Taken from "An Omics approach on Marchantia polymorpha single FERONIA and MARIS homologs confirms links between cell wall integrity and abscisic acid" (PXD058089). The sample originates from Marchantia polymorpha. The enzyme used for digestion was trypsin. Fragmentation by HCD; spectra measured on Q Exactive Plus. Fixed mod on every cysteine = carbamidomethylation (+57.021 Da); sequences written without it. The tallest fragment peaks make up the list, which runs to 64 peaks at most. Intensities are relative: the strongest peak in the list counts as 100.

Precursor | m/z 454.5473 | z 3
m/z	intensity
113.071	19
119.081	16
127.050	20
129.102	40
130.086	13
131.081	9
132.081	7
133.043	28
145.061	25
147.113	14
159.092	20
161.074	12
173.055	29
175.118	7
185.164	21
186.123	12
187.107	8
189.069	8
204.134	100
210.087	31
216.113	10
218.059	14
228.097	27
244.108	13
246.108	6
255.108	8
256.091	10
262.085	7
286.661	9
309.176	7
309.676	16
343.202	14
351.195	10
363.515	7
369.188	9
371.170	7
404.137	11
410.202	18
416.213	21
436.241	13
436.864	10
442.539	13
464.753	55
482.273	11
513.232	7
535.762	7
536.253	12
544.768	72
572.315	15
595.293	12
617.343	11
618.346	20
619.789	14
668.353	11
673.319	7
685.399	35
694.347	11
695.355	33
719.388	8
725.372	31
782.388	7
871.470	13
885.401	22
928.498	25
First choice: DGTCGWLRPDGK, probability 99%
Mods: only the fixed ones; Calculated mass: 1360.6194 Da; Cleavages seen: 9 of 11; Protein: S-adenosylmethionine synthase (AXG93_2167s1240, A0A176W434); Position in protein: 158-169; Observed mass: 1360.620 Da
Peak identities: 129.10 [y1-H2O] | 130.09 [y1-NH3] | 133.04 [C(cam) immonium] | 145.06 [a2] | 147.11 [y1] | 159.09 [W immonium] | 173.06 [b2] | 186.12 [y2-H2O] | 187.11 [y2-NH3] | 204.13 [y2] | 216.11 [int GW-CO] | 218.06 [int CG] | 244.11 [int GW] | 246.11 [a3] | 256.09 [b3-H2O] | 262.09 [int TC] | 286.66 [y5++] | 343.20 [y6++] | 363.52 [y9+++] | 369.19 [int RPD] | 404.14 [int CGW] | 416.21 [y4] | 436.24 [y7++] | 464.75 [y8++] | 482.27 [int LRPD] | 513.23 [b9-H2O++] | 535.76 [y9-H2O++] | 536.25 [y9-NH3++] | 544.77 [y9++] | 572.32 [y5] | 595.29 [y10++] | 685.40 [y6] | 871.47 [y7] | 928.50 [y8]